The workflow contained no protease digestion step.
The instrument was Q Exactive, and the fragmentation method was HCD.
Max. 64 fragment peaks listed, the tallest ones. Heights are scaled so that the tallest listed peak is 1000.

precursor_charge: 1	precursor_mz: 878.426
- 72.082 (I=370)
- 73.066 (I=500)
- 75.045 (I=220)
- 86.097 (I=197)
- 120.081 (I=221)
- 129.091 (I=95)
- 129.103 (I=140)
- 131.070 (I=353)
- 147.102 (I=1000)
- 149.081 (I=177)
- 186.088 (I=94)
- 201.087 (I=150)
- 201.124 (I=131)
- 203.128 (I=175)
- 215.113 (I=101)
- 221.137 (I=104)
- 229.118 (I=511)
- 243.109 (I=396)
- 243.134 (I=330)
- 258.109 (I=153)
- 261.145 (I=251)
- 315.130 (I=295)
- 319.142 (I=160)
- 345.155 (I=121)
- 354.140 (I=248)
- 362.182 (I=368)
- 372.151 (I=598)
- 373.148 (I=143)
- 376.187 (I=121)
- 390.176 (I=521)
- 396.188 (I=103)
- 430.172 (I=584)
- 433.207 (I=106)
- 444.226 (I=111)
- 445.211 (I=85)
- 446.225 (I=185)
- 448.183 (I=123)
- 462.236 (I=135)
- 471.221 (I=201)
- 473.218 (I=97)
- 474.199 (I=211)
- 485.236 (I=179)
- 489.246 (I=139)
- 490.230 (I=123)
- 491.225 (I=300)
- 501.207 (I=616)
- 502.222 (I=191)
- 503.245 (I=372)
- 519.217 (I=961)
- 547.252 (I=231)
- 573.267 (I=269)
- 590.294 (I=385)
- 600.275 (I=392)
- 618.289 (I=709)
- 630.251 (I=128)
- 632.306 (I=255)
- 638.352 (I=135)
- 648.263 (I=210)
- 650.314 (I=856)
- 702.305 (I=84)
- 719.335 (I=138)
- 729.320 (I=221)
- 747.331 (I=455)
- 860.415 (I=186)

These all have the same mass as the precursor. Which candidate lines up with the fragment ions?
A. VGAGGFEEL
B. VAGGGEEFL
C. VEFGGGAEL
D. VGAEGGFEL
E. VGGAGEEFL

Which one? C, VEFGGGAEL.

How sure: 0.99
Ion assignments:
  72.08 Imm-V
  86.10 Imm-L/I
  120.08 Imm-F
  186.09 internal-GGA
  201.12 a2+
  229.12 b2+
  243.11 internal-GGGA
  243.13 y2-H2O+
  258.11 internal-GAE
  261.15 y2+
  315.13 internal-GGAE
  319.14 internal-FGGG
  376.19 b3+
  433.21 b4+
  446.23 y5+
  462.24 a5+
  485.24 y6-H2O+
  490.23 b5+
  503.25 y6+
  547.25 b6+
  590.29 a7+
  600.28 b7-H2O+
  618.29 b7+
  632.31 y7-H2O+
  650.31 y7+
  719.34 a8+
  729.32 b8-H2O+
  747.33 b8+
  860.42 precursor-H2O+